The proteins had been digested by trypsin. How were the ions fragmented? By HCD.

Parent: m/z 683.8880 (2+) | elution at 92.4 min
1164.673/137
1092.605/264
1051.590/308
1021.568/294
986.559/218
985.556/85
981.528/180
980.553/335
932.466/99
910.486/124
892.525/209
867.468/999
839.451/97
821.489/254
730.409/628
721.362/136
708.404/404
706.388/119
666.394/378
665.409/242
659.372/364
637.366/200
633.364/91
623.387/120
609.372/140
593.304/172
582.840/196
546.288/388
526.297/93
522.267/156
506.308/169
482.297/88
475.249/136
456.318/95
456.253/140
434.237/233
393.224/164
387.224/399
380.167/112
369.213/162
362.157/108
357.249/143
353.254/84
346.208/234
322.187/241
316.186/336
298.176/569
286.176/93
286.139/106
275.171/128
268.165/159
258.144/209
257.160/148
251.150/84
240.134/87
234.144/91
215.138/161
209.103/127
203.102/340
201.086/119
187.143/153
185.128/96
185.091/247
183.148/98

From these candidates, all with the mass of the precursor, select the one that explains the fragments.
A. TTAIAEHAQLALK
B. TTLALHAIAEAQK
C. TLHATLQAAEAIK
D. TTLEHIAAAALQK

It's B: TTLALHAIAEAQK.

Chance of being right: 99%
Peak identities: 275.171: y2+; 346.208: y3+; 475.249: y4+; 546.288: y5+; 659.372: y6+; 730.409: y7+; 867.468: y8+; 434.237: y8++; 980.553: y9+; 1051.590: y10+; 526.297: y10++; 1164.673: y11+; 582.840: y11++; 633.364: y12++; 203.102: b2+; 316.186: b3+; 387.224: b4+; 637.366: b6+; 708.404: b7+; 821.489: b8+; 892.525: b9+; 1021.568: b10+; 1092.605: b11+; 257.160: y2-H2O+; 258.144: y2-NH3+; 185.091: b2-H2O+; 298.176: b3-H2O+; 369.213: b4-H2O+; 482.297: b5-H2O+; 609.372: a6+; 185.128: internal LA; 187.143: internal TL-CO; 201.086: internal AE; 209.103: internal HA; 215.138: internal TL; 251.150: internal LH; 268.165: internal TLA-H2O; 286.176: internal TLA; 322.187: internal ALH; 393.224: internal ALHA